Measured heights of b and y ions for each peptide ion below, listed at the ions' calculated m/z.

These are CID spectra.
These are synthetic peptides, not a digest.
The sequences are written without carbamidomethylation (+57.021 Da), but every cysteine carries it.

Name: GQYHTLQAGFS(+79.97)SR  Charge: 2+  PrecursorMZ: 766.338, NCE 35
mz: 262.151 height: 38 annotation: y2
mz: 349.151 height: 8 annotation: b3
mz: 414.704 height: 6 annotation: b7^2+
mz: 416.671 height: 1 annotation: y7^2+
mz: 429.149 height: 28 annotation: y3
mz: 450.222 height: 3 annotation: b8^2+
mz: 473.213 height: 3 annotation: y8^2+
mz: 478.733 height: 30 annotation: b9^2+
mz: 486.210 height: 46 annotation: b4
mz: 523.737 height: 7 annotation: y9^2+
mz: 552.267 height: 15 annotation: b10^2+
mz: 576.218 height: 10 annotation: y4
mz: 587.257 height: 56 annotation: b5
mz: 592.266 height: 30 annotation: y10^2+
mz: 633.239 height: 62 annotation: y5
mz: 635.766 height: 2 annotation: b11^2+
mz: 673.798 height: 53 annotation: y11^2+
mz: 679.282 height: 8 annotation: b12^2+
mz: 700.341 height: 100 annotation: b6
mz: 704.276 height: 90 annotation: y6
mz: 737.827 height: 36 annotation: y12^2+
mz: 828.400 height: 92 annotation: b7
mz: 832.335 height: 3 annotation: y7
mz: 899.437 height: 95 annotation: b8
mz: 945.419 height: 40 annotation: y8
mz: 956.458 height: 16 annotation: b9
mz: 1046.467 height: 61 annotation: y9
mz: 1103.527 height: 38 annotation: b10
mz: 1183.526 height: 5 annotation: y10
mz: 1270.525 height: 10 annotation: b11
mz: 1346.589 height: 3 annotation: y11
mz: 1357.557 height: 2 annotation: b12

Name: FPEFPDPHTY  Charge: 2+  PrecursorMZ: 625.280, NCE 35
mz: 245.128 height: 2 annotation: b2
mz: 283.129 height: 2 annotation: y2
mz: 365.164 height: 2 annotation: y6^2+
mz: 374.171 height: 4 annotation: b3
mz: 484.219 height: 2 annotation: b8^2+
mz: 517.241 height: 78 annotation: y4
mz: 521.239 height: 10 annotation: b4
mz: 534.743 height: 9 annotation: b9^2+
mz: 551.746 height: 5 annotation: y9^2+
mz: 729.320 height: 9 annotation: y6
mz: 733.319 height: 100 annotation: b6
mz: 876.389 height: 3 annotation: y7
mz: 967.431 height: 3 annotation: b8
mz: 1005.431 height: 2 annotation: y8

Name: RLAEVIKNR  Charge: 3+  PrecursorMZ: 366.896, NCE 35
mz: 175.119 height: 6 annotation: y1
mz: 209.132 height: 7 annotation: y3^2+
mz: 235.640 height: 2 annotation: b4^2+
mz: 265.674 height: 28 annotation: y4^2+
mz: 270.192 height: 2 annotation: b2
mz: 289.162 height: 45 annotation: y2
mz: 315.208 height: 58 annotation: y5^2+
mz: 341.230 height: 12 annotation: b3
mz: 341.716 height: 3 annotation: b6^2+
mz: 415.248 height: 2 annotation: y7^2+
mz: 417.257 height: 100 annotation: y3
mz: 462.785 height: 4 annotation: b8^2+
mz: 470.272 height: 74 annotation: b4
mz: 471.790 height: 15 annotation: y8^2+
mz: 530.341 height: 33 annotation: y4
mz: 569.341 height: 66 annotation: b5
mz: 629.409 height: 3 annotation: y5
mz: 682.425 height: 15 annotation: b6

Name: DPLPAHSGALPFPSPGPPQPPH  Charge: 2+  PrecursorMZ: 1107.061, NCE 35
mz: 350.182 height: 3 annotation: y3
mz: 631.320 height: 1 annotation: b6
mz: 672.346 height: 4 annotation: y6
mz: 729.368 height: 1 annotation: y7
mz: 826.421 height: 12 annotation: y8
mz: 846.410 height: 4 annotation: b9
mz: 860.434 height: 3 annotation: y17^2+
mz: 944.479 height: 32 annotation: y19^2+
mz: 959.495 height: 18 annotation: b10
mz: 1001.021 height: 9 annotation: y20^2+
mz: 1010.505 height: 14 annotation: y10
mz: 1049.547 height: 100 annotation: y21^2+
mz: 1157.574 height: 2 annotation: y11
mz: 1203.616 height: 7 annotation: b12
mz: 1254.627 height: 40 annotation: y12
mz: 1367.711 height: 5 annotation: y13
mz: 1387.700 height: 4 annotation: b14
mz: 1438.748 height: 1 annotation: y14
mz: 1495.769 height: 4 annotation: y15
mz: 1541.775 height: 2 annotation: b16
mz: 1582.801 height: 5 annotation: y16
mz: 1719.860 height: 1 annotation: y17
mz: 1863.939 height: 6 annotation: b19

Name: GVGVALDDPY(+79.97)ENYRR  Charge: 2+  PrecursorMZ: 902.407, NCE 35
mz: 313.187 height: 3 annotation: b4
mz: 384.224 height: 3 annotation: b5
mz: 494.283 height: 1 annotation: y3
mz: 497.308 height: 4 annotation: b6
mz: 539.229 height: 20 annotation: y7^2+
mz: 596.743 height: 5 annotation: y8^2+
mz: 608.326 height: 5 annotation: y4
mz: 612.335 height: 6 annotation: b7
mz: 654.256 height: 3 annotation: y9^2+
mz: 710.798 height: 8 annotation: y10^2+
mz: 727.362 height: 17 annotation: b8
mz: 737.369 height: 4 annotation: y5
mz: 746.317 height: 14 annotation: y11^2+
mz: 795.851 height: 5 annotation: y12^2+
mz: 815.351 height: 2 annotation: b14^2+
mz: 824.415 height: 24 annotation: b9
mz: 873.896 height: 10 annotation: y14^2+
mz: 980.399 height: 8 annotation: y6
mz: 1067.444 height: 1 annotation: b10
mz: 1077.451 height: 100 annotation: y7
mz: 1192.478 height: 20 annotation: y8
mz: 1196.487 height: 2 annotation: b11
mz: 1307.505 height: 8 annotation: y9
mz: 1420.589 height: 4 annotation: y10
mz: 1491.626 height: 3 annotation: y11
mz: 1629.694 height: 2 annotation: b14
mz: 1647.716 height: 2 annotation: y13

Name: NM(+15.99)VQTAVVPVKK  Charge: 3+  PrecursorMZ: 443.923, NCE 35
mz: 147.113 height: 1 annotation: y1
mz: 236.168 height: 10 annotation: y4^2+
mz: 262.086 height: 16 annotation: b2
mz: 275.208 height: 1 annotation: y2
mz: 285.702 height: 9 annotation: y5^2+
mz: 335.237 height: 5 annotation: y6^2+
mz: 361.154 height: 3 annotation: b3
mz: 370.755 height: 1 annotation: y7^2+
mz: 374.276 height: 3 annotation: y3
mz: 421.279 height: 9 annotation: y8^2+
mz: 471.329 height: 60 annotation: y4
mz: 485.308 height: 24 annotation: y9^2+
mz: 489.213 height: 2 annotation: b4
mz: 534.842 height: 100 annotation: y10^2+
mz: 570.397 height: 17 annotation: y5
mz: 590.260 height: 6 annotation: b5
mz: 608.360 height: 11 annotation: y11^2+
mz: 661.297 height: 13 annotation: b6
mz: 669.466 height: 19 annotation: y6
mz: 740.503 height: 3 annotation: y7
mz: 760.366 height: 20 annotation: b7
mz: 841.551 height: 3 annotation: y8
mz: 859.434 height: 2 annotation: b8

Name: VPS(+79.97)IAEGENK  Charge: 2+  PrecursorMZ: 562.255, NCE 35
mz: 197.128 height: 4 annotation: b2
mz: 261.156 height: 6 annotation: y2
mz: 324.153 height: 2 annotation: y6^2+
mz: 364.127 height: 3 annotation: b3
mz: 390.198 height: 1 annotation: y3
mz: 447.220 height: 8 annotation: y4
mz: 464.195 height: 13 annotation: y8^2+
mz: 477.211 height: 2 annotation: b4
mz: 512.721 height: 100 annotation: y9^2+
mz: 548.248 height: 4 annotation: b5
mz: 576.262 height: 5 annotation: y5
mz: 647.299 height: 10 annotation: y6
mz: 677.291 height: 3 annotation: b6
mz: 734.312 height: 1 annotation: b7
mz: 760.384 height: 4 annotation: y7
mz: 863.355 height: 4 annotation: b8
mz: 927.382 height: 4 annotation: y8
mz: 977.398 height: 1 annotation: b9
mz: 1024.435 height: 2 annotation: y9

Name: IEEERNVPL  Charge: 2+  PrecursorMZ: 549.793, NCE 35
mz: 229.155 height: 58 annotation: y2
mz: 243.134 height: 3 annotation: b2
mz: 428.730 height: 2 annotation: y7^2+
mz: 435.719 height: 4 annotation: b7^2+
mz: 484.246 height: 17 annotation: b8^2+
mz: 493.251 height: 5 annotation: y8^2+
mz: 501.219 height: 1 annotation: b4
mz: 727.410 height: 1 annotation: y6
mz: 771.363 height: 1 annotation: b6
mz: 856.452 height: 7 annotation: y7
mz: 870.432 height: 100 annotation: b7

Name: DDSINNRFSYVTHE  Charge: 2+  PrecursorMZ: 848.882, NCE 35
mz: 285.119 height: 13 annotation: y2
mz: 386.167 height: 17 annotation: y3
mz: 485.235 height: 5 annotation: y4
mz: 525.236 height: 2 annotation: b9^2+
mz: 633.797 height: 2 annotation: y10^2+
mz: 648.299 height: 19 annotation: y5
mz: 656.302 height: 3 annotation: b11^2+
mz: 690.339 height: 2 annotation: y11^2+
mz: 706.826 height: 3 annotation: b12^2+
mz: 733.855 height: 100 annotation: y12^2+
mz: 735.331 height: 8 annotation: y6
mz: 775.355 height: 23 annotation: b13^2+
mz: 791.368 height: 36 annotation: y13^2+
mz: 815.364 height: 5 annotation: b7
mz: 882.399 height: 4 annotation: y7
mz: 962.433 height: 5 annotation: b8
mz: 1038.500 height: 3 annotation: y8
mz: 1049.465 height: 8 annotation: b9
mz: 1152.543 height: 2 annotation: y9
mz: 1212.528 height: 14 annotation: b10
mz: 1266.586 height: 4 annotation: y10
mz: 1311.596 height: 42 annotation: b11
mz: 1412.644 height: 34 annotation: b12